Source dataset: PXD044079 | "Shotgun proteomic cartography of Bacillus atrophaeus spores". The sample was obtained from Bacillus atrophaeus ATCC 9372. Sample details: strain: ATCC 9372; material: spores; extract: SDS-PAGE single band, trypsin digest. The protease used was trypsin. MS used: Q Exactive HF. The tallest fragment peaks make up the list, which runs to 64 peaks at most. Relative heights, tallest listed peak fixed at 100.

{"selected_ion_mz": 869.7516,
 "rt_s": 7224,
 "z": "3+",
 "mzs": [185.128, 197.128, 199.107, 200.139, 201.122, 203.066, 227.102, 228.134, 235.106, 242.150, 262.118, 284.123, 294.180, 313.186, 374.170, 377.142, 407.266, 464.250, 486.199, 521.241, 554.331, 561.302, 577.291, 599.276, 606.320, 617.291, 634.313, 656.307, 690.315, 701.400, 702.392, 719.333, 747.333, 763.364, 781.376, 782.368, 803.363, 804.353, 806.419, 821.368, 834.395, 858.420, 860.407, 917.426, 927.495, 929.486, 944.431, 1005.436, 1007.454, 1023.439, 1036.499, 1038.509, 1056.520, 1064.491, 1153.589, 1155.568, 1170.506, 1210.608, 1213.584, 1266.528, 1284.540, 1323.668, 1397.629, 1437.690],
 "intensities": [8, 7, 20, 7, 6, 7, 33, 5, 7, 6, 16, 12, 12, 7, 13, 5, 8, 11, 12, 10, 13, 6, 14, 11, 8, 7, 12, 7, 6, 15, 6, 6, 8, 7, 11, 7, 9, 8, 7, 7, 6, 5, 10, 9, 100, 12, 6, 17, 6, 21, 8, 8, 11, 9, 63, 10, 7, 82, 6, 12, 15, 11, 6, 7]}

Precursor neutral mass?
2606.233 Da; that is (m/z − 1.00728) times 3.

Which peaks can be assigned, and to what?
m/z 294.180: y2
m/z 407.266: y3
m/z 554.331: y4
m/z 701.400: y5
m/z 927.495: y7
m/z 464.250: y7^2
m/z 1056.520: y8
m/z 1153.589: y9
m/z 577.291: y9^2
m/z 1210.608: y10
m/z 617.291: b5
m/z 1023.439: b9
m/z 1170.506: b10
m/z 1284.540: b11
m/z 1397.629: b12
m/z 1038.509: y8-18
m/z 486.199: b4-18
m/z 599.276: b5-18
m/z 656.307: b6-18
m/z 803.363: b7-18
m/z 804.353: b7-17
m/z 1005.436: b9-18
m/z 1266.528: b11-18
m/z 690.315: b12-18^2
m/z 199.107: int PE-28
m/z 200.139: int NL-28
m/z 203.066: int SD
m/z 227.102: int PE
m/z 228.134: int NL
m/z 235.106: int FS
m/z 262.118: int FN
m/z 284.123: int GPE
m/z 374.170: int PEF
m/z 377.142: int DFN
m/z 747.333: int PEPEFF

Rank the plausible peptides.
EMKDLGFSDFNLGPEPEFFLFK
Assignment confidence: very high, 99%

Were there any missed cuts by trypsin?
1 skipped, after K3.

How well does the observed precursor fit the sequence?
The m/z calculates to 869.7540, so the error is -2.8 ppm.

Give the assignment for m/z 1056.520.
For m/z 1056.520, the assignment is y8: the last 8 residues (EPEFFLFK), charge 1+.

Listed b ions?
b5, b9, b10, b11 and b12.